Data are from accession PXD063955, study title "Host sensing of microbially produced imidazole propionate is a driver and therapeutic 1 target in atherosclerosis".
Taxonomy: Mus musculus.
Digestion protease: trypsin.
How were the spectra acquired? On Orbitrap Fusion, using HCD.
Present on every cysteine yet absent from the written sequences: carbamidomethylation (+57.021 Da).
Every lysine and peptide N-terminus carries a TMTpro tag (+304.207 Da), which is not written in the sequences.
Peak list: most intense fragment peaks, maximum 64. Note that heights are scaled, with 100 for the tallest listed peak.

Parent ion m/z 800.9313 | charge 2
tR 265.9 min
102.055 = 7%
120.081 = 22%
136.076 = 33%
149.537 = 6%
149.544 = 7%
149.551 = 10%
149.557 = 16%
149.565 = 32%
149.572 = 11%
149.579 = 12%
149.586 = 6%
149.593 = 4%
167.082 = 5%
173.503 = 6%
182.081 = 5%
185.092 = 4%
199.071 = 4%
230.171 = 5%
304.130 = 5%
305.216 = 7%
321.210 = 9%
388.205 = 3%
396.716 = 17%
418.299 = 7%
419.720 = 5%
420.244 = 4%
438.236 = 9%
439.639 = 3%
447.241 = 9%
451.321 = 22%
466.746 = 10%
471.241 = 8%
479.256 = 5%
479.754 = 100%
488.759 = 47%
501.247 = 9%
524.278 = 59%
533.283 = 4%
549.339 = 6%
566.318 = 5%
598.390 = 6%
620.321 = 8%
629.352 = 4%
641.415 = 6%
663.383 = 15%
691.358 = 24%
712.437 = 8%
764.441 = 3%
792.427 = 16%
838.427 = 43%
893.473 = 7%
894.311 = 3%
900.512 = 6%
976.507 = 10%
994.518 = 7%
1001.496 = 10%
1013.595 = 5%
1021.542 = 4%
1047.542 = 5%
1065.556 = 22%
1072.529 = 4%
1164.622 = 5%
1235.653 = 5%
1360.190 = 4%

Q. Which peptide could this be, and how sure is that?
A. LMNETTAVALAY (almost certain, 99%)

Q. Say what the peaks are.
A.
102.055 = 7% imm. E
120.081 = 22% ?
136.076 = 33% imm. Y
149.537 = 6% ?
149.544 = 7% ?
149.551 = 10% ?
149.557 = 16% ?
149.565 = 32% ?
149.572 = 11% ?
149.579 = 12% ?
149.586 = 6% ?
149.593 = 4% ?
167.082 = 5% ?
173.503 = 6% ?
182.081 = 5% y1
185.092 = 4% ?
199.071 = 4% ?
230.171 = 5% ?
304.130 = 5% ?
305.216 = 7% intact tag
321.210 = 9% ?
388.205 = 3% ?
396.716 = 17% ?
418.299 = 7% b1
419.720 = 5% ?
420.244 = 4% ?
438.236 = 9% ?
439.639 = 3% ?
447.241 = 9% ?
451.321 = 22% ?
466.746 = 10% ?
471.241 = 8% ?
479.256 = 5% ?
479.754 = 100% ?
488.759 = 47% ?
501.247 = 9% ?
524.278 = 59% ?
533.283 = 4% ?
549.339 = 6% b2
566.318 = 5% ?
598.390 = 6% ?
620.321 = 8% ?
629.352 = 4% ?
641.415 = 6% ?
663.383 = 15% b3
691.358 = 24% ?
712.437 = 8% ?
764.441 = 3% ?
792.427 = 16% b4
838.427 = 43% ?
893.473 = 7% b5
894.311 = 3% ?
900.512 = 6% ?
976.507 = 10% b6-H2O
994.518 = 7% b6
1001.496 = 10% ?
1013.595 = 5% ?
1021.542 = 4% ?
1047.542 = 5% b7-H2O
1065.556 = 22% b7
1072.529 = 4% ?
1164.622 = 5% b8
1235.653 = 5% b9
1360.190 = 4% ?

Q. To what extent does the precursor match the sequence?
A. Since the calculated m/z is 800.9324, the error works out to -1.4 ppm.

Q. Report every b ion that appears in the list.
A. b1, b2, b3, b4, b5, b6, b7, b8 and b9.